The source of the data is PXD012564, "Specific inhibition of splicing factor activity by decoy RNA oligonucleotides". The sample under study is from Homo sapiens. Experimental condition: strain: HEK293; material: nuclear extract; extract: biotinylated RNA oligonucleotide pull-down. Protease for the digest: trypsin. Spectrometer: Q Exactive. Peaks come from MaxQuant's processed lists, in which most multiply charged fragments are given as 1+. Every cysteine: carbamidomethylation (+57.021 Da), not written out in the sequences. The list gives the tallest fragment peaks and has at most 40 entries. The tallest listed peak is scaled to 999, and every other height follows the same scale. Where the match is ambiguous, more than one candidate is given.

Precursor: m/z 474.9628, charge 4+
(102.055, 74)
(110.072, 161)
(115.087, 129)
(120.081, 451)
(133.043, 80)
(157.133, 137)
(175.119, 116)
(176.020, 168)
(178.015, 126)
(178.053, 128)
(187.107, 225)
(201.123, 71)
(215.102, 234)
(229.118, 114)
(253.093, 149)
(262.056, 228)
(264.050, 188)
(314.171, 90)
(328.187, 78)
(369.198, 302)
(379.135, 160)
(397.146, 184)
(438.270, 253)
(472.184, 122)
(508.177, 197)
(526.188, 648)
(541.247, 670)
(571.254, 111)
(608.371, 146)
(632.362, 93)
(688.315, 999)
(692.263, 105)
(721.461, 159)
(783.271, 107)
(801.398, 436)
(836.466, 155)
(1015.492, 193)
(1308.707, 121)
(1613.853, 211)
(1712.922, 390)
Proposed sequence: HDGSEPCVDVLFGDGHR (confidence 0.99)
PTMs: only the fixed ones; Chemical formula: C79H117N25O28S; Monoisotopic mass: 1895.8221 Da; Explained intensity: 66%; Cleavages seen: 10 of 16; Protein's organism: Homo sapiens
Identified fragments: y6 688.315; y5 541.247; b5 526.188; immonium F 120.081; y7 801.398; y3 369.198; VD internal 215.102; VD-CO internal 187.107; b5-H2O 508.177; y9 1015.492; b4 397.146; immonium H 110.072; b4-H2O 379.135; b2 253.093; PCVD internal 472.184; y1 175.119; PCVDV internal 571.254; b7 783.271; VDV internal 314.171; immonium C(cam) 133.043; DVL internal 328.187; immonium E 102.055